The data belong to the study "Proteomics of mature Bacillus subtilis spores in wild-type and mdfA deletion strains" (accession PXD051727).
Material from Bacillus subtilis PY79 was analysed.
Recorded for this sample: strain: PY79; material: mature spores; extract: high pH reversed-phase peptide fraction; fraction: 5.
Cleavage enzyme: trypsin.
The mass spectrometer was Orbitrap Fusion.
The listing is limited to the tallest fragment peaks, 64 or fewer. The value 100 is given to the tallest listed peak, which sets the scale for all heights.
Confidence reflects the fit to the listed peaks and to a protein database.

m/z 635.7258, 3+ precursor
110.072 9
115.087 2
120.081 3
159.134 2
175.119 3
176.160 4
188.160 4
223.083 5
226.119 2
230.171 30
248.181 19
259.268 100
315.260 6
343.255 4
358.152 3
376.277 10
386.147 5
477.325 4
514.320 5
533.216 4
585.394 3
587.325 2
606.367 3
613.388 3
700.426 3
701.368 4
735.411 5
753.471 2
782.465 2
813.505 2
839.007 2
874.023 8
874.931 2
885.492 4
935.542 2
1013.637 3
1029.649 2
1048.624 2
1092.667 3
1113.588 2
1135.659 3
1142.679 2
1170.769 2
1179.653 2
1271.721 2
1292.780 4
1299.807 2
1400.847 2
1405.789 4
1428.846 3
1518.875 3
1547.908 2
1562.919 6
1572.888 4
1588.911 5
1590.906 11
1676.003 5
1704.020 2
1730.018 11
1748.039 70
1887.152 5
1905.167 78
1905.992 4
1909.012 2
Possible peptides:
* [TMT6plex]-LGNVSLK[TMT6plex]EETK[TMT6plex] 0.90
Mods: a TMT 6/10/11-plex tag on the N-terminus, a TMT 6/10/11-plex tag on K7 and a TMT 6/10/11-plex tag on K11
Backbone bonds with an ion: 9 of 10
Residues the ladder does not order: G2-N3
Peak annotations:
230.171: cleaved tag
315.260: a(1)+
343.255: b(1)+
376.277: y(1)+
477.325: y(2)+
514.320: b(3)+
585.394: a(4)+
606.367: y(3)+
613.388: b(4)+
700.426: b(5)+
735.411: y(4)+
813.505: b(6)+
1092.667: y(5)+
1170.769: b(7)+
1292.780: y(7)+
1299.807: b(8)+
1400.847: a(9)+
1428.846: b(9)+
1562.919: y(10)+
1905.167: prec+